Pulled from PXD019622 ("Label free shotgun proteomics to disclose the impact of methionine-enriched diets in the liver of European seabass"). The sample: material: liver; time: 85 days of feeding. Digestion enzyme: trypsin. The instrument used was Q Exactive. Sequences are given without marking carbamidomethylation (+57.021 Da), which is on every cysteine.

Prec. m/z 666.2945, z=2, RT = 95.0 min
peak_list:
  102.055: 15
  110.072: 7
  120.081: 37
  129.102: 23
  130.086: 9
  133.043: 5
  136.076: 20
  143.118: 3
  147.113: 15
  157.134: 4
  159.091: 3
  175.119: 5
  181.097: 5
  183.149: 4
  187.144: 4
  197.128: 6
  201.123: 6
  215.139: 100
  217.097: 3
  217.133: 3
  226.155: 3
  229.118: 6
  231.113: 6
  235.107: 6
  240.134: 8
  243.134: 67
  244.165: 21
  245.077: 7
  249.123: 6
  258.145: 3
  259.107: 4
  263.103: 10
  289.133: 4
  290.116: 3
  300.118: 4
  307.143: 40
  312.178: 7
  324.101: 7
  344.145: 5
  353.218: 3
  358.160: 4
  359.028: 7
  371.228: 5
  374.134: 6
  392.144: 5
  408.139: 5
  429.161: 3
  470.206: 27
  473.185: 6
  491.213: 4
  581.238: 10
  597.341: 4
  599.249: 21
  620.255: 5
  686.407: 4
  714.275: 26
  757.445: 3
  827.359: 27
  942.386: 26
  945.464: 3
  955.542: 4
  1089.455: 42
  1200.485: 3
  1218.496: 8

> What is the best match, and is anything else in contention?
{"IEFDLDEYCK": "99%"}

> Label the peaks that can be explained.
147.113 y1 +K, 307.143 y2 +C, 470.206 y3 +Y, 599.249 y4 +E, 714.275 y5 +D, 827.359 y6 +L, 942.386 y7 +D, 1089.455 y8 +F, 1218.496 y9 +E, 243.134 b2 +IE, 129.102 y1-H2O, 130.086 y1-NH3, 289.133 y2-H2O, 290.116 y2-NH3, 581.238 y4-H2O, 1200.485 y9-H2O, 215.139 a2, 201.123 int DL-CO, 229.118 int DL, 235.107 int FD-CO, 245.077 int DE, 263.103 int FD, 324.101 int YC, 344.145 int DLD, 358.160 int LDE, 374.134 int EFD-H2O, 392.144 int EFD, 408.139 int DEY, 473.185 int DLDE, 491.213 int FDLD, 102.055 immonium E, 120.081 immonium F, 133.043 immonium C(cam), 136.076 immonium Y